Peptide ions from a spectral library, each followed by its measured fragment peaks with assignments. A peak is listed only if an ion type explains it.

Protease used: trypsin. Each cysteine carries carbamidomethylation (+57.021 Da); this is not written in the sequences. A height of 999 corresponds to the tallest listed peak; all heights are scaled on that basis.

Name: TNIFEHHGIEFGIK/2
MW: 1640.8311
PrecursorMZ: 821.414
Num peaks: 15
216.102 999 b2
260.200 129 y2
300.161 118 internal GIE
329.191 169 b3
382.223 118 y7^2
414.178 118 internal FEH
464.292 119 y4
742.355 159 b6
763.432 237 y7
879.420 119 b7
900.468 169 y8
936.445 118 b8
1037.591 79 y9
1178.534 79 b10
1325.605 80 b11
Confidence: very high, 99%